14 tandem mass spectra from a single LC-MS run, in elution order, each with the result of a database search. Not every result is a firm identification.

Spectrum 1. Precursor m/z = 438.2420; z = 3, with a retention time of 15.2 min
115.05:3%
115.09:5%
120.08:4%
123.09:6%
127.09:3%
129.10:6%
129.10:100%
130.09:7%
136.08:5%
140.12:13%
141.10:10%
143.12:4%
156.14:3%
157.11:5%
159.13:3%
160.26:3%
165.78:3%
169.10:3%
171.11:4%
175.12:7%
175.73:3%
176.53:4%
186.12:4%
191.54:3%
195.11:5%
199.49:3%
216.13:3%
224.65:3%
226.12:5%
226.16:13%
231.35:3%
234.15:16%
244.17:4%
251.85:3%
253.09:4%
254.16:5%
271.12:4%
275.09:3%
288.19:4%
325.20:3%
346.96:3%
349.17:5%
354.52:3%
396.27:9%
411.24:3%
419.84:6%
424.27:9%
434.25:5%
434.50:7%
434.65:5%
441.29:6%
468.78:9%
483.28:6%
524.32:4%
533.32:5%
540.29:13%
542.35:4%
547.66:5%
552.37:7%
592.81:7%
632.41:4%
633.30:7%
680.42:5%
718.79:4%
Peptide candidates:
1. RPAVKQFHDSK, very strong
Marked peaks: 129.10 is y1-H2O; 234.15 is y2; 540.29 is b9^2; 424.27 is b4; 396.27 is a4; 130.09 is y1-NH3; 633.30 is y5; 552.37 is b5; 680.42 is b6; 349.17 is y3; 254.16 is b2; 120.08 is F immonium; 325.20 is b3; 216.13 is y2-H2O

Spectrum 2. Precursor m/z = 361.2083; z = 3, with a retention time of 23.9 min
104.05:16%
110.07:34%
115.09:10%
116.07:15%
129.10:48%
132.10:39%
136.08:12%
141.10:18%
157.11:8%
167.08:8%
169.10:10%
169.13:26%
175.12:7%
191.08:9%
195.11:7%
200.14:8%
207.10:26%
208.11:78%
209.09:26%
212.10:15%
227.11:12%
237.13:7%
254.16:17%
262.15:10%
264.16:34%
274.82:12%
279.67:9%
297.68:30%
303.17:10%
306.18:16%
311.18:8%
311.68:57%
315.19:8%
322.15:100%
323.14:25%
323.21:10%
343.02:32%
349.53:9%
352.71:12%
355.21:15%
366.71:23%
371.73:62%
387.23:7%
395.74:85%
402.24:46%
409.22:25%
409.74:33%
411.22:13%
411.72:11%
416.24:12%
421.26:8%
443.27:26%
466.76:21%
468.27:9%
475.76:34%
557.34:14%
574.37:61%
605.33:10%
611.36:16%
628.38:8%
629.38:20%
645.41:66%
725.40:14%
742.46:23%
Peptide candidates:
1. QPNPASRAKL, very strong
Marked peaks: 322.15 is b3-H2O; 208.11 is b2-H2O; 645.41 is y6; 371.73 is y7^2; 574.37 is y5; 132.10 is y1; 475.76 is b9^2; 209.09 is b2-NH3; 443.27 is internal SRAK; 323.14 is b3-NH3; 742.46 is y7; 466.76 is b9-H2O^2; 141.10 is internal PA-CO; 611.36 is internal PASRAK; 212.10 is internal PN; 355.21 is precursor-H2O^3; 557.34 is y5-NH3; 169.10 is internal PA; 323.21 is y6^2; 628.38 is y6-NH3; 200.14 is internal AK

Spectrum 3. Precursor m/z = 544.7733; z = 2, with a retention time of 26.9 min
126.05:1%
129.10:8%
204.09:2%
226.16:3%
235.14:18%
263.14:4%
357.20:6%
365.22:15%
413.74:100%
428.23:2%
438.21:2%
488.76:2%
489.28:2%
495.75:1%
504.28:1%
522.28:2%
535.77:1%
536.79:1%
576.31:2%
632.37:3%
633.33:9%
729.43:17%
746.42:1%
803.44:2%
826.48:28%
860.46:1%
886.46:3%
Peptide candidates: no peptide assigned

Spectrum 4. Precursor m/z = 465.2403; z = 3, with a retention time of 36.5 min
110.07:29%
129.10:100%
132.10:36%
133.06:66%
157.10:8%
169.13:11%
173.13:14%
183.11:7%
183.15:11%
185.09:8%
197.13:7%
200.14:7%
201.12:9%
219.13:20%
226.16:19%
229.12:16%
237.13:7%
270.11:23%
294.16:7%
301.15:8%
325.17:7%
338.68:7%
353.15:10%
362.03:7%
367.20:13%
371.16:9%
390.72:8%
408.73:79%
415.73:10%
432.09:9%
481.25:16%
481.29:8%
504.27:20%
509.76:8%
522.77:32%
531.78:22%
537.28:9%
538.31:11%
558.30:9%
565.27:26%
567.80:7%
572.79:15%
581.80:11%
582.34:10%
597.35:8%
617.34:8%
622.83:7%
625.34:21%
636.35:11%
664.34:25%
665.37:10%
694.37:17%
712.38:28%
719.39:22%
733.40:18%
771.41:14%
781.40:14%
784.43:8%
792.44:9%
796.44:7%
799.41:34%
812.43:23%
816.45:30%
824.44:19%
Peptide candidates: unassigned

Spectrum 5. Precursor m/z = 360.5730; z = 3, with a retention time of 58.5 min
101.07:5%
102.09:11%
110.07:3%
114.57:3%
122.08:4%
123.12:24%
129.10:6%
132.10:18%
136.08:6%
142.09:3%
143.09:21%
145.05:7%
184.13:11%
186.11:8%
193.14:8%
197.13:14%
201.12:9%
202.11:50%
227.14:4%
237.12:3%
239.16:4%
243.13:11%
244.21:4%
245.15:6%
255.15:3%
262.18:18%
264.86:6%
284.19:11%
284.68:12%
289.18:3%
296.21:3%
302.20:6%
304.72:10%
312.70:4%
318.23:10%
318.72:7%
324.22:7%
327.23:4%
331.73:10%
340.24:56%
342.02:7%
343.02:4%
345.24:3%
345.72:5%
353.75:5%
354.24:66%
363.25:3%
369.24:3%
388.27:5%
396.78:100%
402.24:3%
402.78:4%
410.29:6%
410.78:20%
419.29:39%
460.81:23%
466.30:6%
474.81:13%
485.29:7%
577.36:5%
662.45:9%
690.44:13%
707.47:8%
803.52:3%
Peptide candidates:
1. LPRRLAIQL, strong
Marked peaks: 354.24 is b6^2; 410.78 is b7^2; 132.10 is y1; 262.18 is b4^2; 474.81 is b8^2; 690.44 is b6-NH3; 243.13 is y2-NH3; 707.47 is b6; 318.72 is b5^2; 466.30 is b8-NH3^2; 345.72 is b6-NH3^2; 101.07 is Q immonium; 345.24 is b6-H2O^2; 803.52 is b7-NH3

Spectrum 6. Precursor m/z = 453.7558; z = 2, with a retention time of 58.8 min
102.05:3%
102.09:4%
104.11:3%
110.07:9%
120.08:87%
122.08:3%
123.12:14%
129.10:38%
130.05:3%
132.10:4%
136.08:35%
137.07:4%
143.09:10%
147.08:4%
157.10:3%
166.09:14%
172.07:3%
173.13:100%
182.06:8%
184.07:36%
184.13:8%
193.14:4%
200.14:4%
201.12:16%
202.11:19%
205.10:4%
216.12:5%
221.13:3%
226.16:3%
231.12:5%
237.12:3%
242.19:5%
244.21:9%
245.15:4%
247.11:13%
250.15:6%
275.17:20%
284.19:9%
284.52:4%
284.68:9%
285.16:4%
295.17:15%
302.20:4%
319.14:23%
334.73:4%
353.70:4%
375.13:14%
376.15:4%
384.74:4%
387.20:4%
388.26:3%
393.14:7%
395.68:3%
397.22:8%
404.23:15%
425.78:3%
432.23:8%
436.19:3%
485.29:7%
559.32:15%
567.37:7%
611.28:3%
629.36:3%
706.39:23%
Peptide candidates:
1. SLFGNIKGA, moderate
Marked peaks: 173.13 is a2; 120.08 is F immonium; 706.39 is y7; 319.14 is internal FGN; 275.17 is y3; 201.12 is b2; 559.32 is y6; 432.23 is internal LFGN; 285.16 is internal GNI; 147.08 is y2; 353.70 is y7^2; 387.20 is b4-H2O; 388.26 is y4

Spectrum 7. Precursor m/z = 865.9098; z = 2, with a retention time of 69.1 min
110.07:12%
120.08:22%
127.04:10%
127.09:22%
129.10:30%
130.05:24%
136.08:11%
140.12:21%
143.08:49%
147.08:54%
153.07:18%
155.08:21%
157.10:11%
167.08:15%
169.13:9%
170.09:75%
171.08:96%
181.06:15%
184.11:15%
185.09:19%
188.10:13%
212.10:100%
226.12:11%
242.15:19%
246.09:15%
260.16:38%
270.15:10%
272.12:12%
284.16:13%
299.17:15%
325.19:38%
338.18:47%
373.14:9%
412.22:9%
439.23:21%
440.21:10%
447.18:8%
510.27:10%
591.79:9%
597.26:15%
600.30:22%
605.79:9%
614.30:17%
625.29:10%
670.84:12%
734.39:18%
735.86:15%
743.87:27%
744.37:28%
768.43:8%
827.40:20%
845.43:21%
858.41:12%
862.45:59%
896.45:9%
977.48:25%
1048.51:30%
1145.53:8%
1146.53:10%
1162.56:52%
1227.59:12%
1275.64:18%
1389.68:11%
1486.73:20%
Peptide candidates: no peptide assigned

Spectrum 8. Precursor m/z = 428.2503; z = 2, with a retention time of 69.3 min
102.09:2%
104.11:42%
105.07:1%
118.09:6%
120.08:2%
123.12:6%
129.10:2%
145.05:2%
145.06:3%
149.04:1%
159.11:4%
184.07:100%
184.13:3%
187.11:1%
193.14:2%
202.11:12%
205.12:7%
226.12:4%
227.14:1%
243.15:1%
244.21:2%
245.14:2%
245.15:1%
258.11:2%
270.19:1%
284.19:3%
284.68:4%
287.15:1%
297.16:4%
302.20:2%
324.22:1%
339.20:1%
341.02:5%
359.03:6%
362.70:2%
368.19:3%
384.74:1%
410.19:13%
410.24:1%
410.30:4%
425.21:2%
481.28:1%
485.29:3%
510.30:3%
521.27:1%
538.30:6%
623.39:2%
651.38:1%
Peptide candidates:
1. IPQAAGLSV, strong
Marked peaks: 205.12 is y2; 538.30 is b6; 118.09 is y1; 510.30 is a6; 623.39 is a7; 651.38 is b7; 187.11 is y2-H2O; 521.27 is b6-NH3; 410.24 is b4; 481.28 is b5; 339.20 is b3

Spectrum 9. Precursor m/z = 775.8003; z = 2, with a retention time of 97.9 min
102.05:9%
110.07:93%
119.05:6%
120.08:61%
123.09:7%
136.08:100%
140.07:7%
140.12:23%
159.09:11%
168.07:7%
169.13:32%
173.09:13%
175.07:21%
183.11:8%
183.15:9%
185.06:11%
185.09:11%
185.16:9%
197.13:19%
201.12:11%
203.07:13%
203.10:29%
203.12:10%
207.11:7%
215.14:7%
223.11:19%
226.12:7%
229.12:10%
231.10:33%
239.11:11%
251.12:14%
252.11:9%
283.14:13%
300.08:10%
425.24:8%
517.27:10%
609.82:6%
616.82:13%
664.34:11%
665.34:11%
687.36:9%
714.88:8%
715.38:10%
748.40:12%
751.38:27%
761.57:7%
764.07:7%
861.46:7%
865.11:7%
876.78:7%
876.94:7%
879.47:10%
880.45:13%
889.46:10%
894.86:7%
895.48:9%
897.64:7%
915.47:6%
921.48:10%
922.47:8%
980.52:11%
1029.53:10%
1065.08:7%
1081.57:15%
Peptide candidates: unassigned

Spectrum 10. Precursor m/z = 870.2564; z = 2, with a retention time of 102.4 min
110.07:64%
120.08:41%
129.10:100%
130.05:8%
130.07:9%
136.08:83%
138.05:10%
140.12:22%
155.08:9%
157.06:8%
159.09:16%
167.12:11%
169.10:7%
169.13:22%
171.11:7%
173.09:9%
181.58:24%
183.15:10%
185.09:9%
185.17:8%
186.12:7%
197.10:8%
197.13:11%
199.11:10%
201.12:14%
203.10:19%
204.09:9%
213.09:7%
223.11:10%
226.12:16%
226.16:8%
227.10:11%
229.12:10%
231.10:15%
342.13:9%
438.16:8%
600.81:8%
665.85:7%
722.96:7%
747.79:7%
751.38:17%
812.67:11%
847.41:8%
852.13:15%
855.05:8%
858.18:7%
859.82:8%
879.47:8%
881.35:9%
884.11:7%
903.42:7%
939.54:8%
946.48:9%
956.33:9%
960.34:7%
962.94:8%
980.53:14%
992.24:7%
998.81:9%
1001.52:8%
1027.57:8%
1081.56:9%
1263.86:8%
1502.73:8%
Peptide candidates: no confident match

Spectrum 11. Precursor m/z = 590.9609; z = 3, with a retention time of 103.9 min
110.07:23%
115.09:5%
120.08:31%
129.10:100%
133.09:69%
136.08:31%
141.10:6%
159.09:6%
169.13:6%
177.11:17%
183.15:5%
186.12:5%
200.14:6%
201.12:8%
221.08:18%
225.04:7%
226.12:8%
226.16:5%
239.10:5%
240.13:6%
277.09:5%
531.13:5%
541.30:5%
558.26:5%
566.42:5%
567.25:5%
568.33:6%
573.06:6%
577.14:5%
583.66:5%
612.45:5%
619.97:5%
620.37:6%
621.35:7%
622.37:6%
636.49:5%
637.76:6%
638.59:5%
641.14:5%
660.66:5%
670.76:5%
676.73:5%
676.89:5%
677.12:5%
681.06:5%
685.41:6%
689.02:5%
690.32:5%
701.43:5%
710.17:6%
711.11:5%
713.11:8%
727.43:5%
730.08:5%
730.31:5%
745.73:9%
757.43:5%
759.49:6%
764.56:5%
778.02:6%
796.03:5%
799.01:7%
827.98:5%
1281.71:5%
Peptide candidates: unidentified

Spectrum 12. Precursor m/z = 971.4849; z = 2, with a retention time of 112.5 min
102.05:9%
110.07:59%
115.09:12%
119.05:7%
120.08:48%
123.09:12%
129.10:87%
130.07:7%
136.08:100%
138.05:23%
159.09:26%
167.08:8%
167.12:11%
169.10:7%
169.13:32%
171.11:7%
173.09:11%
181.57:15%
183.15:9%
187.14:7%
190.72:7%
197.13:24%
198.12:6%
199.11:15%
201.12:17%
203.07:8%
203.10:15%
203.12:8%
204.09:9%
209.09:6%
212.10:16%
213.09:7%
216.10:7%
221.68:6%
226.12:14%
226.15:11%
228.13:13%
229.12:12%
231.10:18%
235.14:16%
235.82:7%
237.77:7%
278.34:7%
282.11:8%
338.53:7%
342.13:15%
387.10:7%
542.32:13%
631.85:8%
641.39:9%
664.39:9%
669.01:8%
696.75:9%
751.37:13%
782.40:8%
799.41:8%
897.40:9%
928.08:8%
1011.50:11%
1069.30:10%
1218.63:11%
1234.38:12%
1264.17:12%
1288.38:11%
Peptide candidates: not identified

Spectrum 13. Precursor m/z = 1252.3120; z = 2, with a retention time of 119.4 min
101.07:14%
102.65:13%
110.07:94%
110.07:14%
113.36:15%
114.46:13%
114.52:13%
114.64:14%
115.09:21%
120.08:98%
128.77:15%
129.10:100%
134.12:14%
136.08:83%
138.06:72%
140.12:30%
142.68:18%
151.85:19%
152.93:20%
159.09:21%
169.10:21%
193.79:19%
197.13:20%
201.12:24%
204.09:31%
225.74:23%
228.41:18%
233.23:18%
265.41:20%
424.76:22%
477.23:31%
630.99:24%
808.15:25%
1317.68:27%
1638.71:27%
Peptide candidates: none found

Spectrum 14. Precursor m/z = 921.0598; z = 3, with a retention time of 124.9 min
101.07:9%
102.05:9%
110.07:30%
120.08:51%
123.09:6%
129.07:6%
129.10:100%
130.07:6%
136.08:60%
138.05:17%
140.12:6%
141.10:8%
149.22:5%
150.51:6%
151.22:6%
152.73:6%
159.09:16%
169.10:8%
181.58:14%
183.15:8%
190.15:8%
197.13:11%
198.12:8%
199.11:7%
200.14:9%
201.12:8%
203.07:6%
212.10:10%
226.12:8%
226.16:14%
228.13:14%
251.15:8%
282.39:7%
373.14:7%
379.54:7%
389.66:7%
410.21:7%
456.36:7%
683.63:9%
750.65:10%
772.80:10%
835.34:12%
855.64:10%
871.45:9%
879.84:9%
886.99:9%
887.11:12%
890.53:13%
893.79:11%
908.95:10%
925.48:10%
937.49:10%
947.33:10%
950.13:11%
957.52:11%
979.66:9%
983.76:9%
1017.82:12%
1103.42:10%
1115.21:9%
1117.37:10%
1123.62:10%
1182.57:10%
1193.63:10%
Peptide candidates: unknown

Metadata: In terms of species, the sample is from Homo sapiens. The study asks whether HLA class I presents immunogenic cryptic peptides from noncoding genomic regions in ovarian cancer. HLA-I immunopeptidomics combined with RNA sequencing was applied to five metastatic ovarian tumors, and prioritized cryptic peptides were tested for stimulation of autologous CD8+ T cells. Recorded for this sample: clinical group: metastatic ovarian cancer; extract: HLA class I immunopeptidome. Note that the peptides were measured with no protease digestion. Instrument: Orbitrap Eclipse (fragmentation by HCD).